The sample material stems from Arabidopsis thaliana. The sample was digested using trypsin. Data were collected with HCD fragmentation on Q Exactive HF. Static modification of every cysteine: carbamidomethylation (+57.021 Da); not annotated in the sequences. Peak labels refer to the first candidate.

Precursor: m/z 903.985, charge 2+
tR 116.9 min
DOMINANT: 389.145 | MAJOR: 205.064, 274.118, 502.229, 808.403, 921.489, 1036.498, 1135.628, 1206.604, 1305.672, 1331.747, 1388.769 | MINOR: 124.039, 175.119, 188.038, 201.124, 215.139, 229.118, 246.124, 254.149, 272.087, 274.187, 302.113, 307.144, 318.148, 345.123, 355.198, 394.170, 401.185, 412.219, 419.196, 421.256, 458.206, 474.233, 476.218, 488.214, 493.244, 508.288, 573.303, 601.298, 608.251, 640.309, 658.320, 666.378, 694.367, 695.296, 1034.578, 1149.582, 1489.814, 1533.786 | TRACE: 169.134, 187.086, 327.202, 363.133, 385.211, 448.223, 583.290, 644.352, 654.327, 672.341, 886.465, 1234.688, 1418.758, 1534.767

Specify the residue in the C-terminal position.
Arginine, i.e. R.

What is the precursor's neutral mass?
From (m/z − 1.00728) × 2 we get 1805.955 Da.

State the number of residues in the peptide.
The peptide has 16 residues.

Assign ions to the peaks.
y1 +R 175.119, y2 +V 274.187, y3 +F 421.256, y4 +S 508.288, y5 +W 694.367, y6 +N 808.403, y7 +L 921.489, y8 +I 1034.578, y9 +T 1135.628, y10 +V 1234.688, y11 +P 1331.747, y11^2 666.378, y12 +G 1388.769, y13 +T 1489.814, b2 +GM[Oxidation] 205.064, b3 +L 318.148, b4 +T 419.196, b5 +G 476.218, b7 +PV 672.341, b9 +TI 886.465, b14 1533.786, b3-64 254.149, b4-64 355.198, b4-18 401.185, b5-64 412.219, b5-18 458.206, b7-18 654.327, a5 448.223, VT internal 201.124, LT internal 215.139

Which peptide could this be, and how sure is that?
GM[Oxidation]LTGPVTILNWSFVR [near certain, 99%]
Further peaks fit a co-eluting peptide: SWDIVGIDLISDVSCK [z=2] - b2 274.118, y2 307.144, b3 389.145, y4 493.244, b4 502.229, b5 601.298, b6 658.320, y9 1036.498, y10 1149.582, y11 1206.604, y12 1305.672, y13 1418.758